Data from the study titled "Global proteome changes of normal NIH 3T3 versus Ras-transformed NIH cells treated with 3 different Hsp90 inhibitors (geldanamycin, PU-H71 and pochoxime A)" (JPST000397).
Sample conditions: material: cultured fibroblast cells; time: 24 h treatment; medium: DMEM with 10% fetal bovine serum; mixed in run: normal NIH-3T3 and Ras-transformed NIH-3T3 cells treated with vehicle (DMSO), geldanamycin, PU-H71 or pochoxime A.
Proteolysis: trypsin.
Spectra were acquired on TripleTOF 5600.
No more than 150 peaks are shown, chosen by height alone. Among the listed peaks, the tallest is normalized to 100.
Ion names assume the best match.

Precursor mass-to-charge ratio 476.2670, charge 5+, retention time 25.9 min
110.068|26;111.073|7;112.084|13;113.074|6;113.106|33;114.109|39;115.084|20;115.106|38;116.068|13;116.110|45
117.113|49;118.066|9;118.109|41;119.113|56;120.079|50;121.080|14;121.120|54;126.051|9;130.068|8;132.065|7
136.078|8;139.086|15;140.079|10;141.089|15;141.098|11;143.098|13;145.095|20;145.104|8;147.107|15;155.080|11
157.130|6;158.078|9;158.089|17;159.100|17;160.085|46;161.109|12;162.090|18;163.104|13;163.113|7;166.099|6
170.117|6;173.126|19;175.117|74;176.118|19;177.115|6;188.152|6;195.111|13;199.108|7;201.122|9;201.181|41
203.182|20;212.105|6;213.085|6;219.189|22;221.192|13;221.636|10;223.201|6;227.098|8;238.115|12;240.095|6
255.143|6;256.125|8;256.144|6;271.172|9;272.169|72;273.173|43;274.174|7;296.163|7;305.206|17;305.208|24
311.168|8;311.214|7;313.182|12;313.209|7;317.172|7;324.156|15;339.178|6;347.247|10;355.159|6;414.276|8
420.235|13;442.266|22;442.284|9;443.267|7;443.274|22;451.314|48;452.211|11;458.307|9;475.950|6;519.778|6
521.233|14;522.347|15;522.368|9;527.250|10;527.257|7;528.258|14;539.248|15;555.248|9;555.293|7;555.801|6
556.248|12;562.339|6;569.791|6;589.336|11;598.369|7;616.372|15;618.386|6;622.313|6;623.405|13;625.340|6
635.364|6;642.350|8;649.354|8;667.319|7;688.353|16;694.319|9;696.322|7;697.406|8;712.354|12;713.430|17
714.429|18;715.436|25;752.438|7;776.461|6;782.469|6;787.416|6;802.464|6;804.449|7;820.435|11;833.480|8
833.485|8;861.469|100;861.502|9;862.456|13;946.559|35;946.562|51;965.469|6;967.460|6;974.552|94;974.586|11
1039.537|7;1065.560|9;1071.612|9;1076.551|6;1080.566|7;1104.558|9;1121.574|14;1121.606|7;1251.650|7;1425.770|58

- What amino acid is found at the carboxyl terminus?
  Lysine (K).

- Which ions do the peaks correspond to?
  451.314 y1+, 522.347 y2+, 623.405 y3+, 752.438 y4+, 420.235 b1+, 804.449 b4+, 861.469 b5+, 974.552 b6+, 1071.612 b7+, 649.354 b9++, 1425.770 b10+, 688.353 b3-NH3+, 787.416 b4-NH3+, 833.480 a5+, 946.559 a6+, 324.156 int PPE, 355.159 int PEQ, 452.211 int PPEQ, 113.106 reporter ion, 114.109 reporter ion, 115.106 reporter ion, 116.110 reporter ion, 117.113 reporter ion, 118.109 reporter ion, 119.113 reporter ion, 121.120 reporter ion

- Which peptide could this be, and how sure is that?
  {"[+304.2054]-DREVGIPPEQSLETAK[+304.2054]": "99%"}